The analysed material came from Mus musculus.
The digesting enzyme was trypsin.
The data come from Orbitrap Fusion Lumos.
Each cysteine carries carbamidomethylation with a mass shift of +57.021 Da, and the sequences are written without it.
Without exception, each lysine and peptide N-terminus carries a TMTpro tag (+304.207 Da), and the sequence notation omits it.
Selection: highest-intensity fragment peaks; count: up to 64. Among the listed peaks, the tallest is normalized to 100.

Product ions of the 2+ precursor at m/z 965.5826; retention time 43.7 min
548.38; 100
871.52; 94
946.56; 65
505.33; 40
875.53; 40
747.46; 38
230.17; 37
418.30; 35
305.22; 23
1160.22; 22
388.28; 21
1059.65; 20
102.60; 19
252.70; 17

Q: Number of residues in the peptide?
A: Length: 12 residues.

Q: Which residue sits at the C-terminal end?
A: K (lysine).

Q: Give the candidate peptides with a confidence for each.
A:
1. LSLEQALPPEPK (confidence 0.99)

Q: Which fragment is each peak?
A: {"305.22": "intact tag", "418.30": "b1+", "505.33": "b2+", "548.38": "y2+", "747.46": "b4+", "871.52": "y5+", "875.53": "b5+", "946.56": "b6+", "1059.65": "b7+"}